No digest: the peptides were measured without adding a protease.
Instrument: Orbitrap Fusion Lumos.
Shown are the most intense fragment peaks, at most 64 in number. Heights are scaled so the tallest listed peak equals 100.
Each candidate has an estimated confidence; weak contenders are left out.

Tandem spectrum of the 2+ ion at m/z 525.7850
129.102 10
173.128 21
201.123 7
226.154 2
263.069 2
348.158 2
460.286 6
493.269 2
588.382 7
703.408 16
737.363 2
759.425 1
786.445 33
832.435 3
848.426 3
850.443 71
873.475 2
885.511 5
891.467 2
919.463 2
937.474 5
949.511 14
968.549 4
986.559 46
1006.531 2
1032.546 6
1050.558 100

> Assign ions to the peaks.
460.29	y4
588.38	y5 +K
703.41	y6 +D
850.44	y7 +M[Oxidation]
949.51	y8 +V
201.12	b2 +TV
348.16	b3 +M[Oxidation]
848.43	b7
919.46	b8 +A
786.45	y7-CH4SO
832.44	y7-H2O
885.51	y8-CH4SO
173.13	a2
891.47	a8
1050.56	precursor
263.07	internal M[Oxidation]D

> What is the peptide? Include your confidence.
TVM[Oxidation]DKTRAL [confident]